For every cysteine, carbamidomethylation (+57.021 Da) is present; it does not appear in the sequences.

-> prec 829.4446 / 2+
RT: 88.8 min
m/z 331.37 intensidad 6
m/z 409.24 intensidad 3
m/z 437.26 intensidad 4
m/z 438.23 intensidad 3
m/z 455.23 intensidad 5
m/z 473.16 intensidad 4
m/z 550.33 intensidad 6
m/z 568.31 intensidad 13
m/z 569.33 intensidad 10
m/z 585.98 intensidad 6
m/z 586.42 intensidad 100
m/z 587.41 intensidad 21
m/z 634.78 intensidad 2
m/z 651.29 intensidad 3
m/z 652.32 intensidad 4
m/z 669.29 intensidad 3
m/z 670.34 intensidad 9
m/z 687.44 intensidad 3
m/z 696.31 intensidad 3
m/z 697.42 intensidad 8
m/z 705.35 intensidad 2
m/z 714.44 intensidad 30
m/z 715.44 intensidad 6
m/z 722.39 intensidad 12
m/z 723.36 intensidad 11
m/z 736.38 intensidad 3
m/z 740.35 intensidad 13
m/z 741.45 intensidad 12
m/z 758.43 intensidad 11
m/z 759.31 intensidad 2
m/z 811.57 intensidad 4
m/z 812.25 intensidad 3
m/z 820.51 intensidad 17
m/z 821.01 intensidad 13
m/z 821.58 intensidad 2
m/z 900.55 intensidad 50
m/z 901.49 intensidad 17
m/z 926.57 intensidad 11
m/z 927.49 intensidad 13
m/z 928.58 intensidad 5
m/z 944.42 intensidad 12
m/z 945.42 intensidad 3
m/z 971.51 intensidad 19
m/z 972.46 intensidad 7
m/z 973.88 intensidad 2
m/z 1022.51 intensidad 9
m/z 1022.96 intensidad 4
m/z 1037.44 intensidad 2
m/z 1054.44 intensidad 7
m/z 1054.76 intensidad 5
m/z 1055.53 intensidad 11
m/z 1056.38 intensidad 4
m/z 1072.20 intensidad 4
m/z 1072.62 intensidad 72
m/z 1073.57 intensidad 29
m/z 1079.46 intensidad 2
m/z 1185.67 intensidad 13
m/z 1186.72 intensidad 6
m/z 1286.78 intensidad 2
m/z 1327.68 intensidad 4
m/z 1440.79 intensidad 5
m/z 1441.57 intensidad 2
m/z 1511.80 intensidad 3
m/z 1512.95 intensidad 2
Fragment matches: {"y3": 331.37, "y6": 586.42, "y7": 714.44, "y8": 900.55, "y9": 971.51, "y10": 1072.62, "y11": 1185.67, "y12": 1286.78, "y14++": 736.38, "b5": 473.16, "b7": 687.44, "b8": 758.43, "b9": 944.42, "b13": 1327.68, "b14": 1440.79, "b15": 1511.80, "y7-NH3": 697.42, "b5-H2O": 455.23, "b6-H2O": 568.31, "b7-H2O": 669.29, "b7-NH3": 670.34, "b8-H2O": 740.35, "b9-H2O": 926.57, "b9-NH3": 927.49, "b10-NH3": 1055.53, "parent-H2O++": 820.51, "y6 M+1": 587.41, "y7 M+1": 715.44, "b8 M+1": 759.31, "y8 M+1": 901.49, "b9-NH3 M+1": 928.58, "b9 M+1": 945.42, "y9 M+1": 972.46, "b10-NH3 M+1": 1056.38, "y10 M+1": 1073.57, "y11 M+1": 1186.72, "b15 M+1": 1512.95}
Candidates:
- SVANTLTAWQPGTLAK 0.99
Modified residues: none
Chemical formula: C74H120N20O23
Mass error: -5.3 ppm
Matched intensity: 79%
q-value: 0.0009
Protein: Phospholipase B-like (AB1Y20_002655, A0AB34J9S3)
Protein's organism: Prymnesium parvum
Observed mass: 1656.875 Da
Order not shown by the fragments: S1-V2, A3-N4, P11-T13

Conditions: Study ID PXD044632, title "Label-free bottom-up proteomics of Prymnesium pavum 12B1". The sample originates from Prymnesium parvum. Conditions of this sample: strain: 12B1; material: lyophilized cell pellet; extract: tryptic peptides (urea/SDS lysate). The digesting enzyme was trypsin. The fragmentation method was CID, and the measurements were made on Orbitrap Fusion. The fragment scans are low resolution (about ±0.5 m/z).